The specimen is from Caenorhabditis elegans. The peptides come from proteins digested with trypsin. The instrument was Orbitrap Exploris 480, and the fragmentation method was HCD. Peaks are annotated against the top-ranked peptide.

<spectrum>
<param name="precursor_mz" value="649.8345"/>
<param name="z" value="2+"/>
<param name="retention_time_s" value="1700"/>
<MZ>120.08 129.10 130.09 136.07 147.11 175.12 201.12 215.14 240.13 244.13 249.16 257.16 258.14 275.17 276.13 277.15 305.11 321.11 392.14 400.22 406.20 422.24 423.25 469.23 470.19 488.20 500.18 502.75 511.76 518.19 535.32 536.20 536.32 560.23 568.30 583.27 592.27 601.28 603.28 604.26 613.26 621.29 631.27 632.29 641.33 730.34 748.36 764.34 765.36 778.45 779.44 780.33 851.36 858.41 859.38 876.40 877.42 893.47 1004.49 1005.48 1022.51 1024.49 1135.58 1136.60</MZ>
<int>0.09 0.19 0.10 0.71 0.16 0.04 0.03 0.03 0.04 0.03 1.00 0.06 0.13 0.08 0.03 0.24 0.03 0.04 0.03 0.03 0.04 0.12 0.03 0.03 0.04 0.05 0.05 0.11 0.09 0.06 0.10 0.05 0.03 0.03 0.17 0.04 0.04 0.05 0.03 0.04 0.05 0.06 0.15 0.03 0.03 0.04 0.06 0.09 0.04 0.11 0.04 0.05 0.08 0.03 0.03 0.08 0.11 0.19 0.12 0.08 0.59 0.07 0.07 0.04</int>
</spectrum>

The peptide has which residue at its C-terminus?
K (lysine).

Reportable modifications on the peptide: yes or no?
None to report.

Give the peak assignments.
Imm-F	120.08
y1-H2O	129.10
y1-NH3	130.09
Imm-Y	136.07
y1	147.11
int(DK)	244.13
a2	249.16
y2-H2O	257.16
y2-NH3	258.14
y2	275.17
int(FQ)	276.13
b2	277.15
b3	406.20
y3	422.24
int(EDKD)	488.20
y8-H2O 2+	502.75
y8 2+	511.76
y4	535.32
y9 2+	568.30
b5-NH3	632.29
parent-NH3 2+	641.33
b6	764.34
y6	778.45
b7	877.42
y7	893.47
y8-H2O	1004.49
y8-NH3	1005.48
y8	1022.51
b8	1024.49
y9	1135.58

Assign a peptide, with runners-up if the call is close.
- YIEDKDIFQK (0.99)

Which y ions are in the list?
y1, y2, y3, y4, y6, y7, y8 and y9.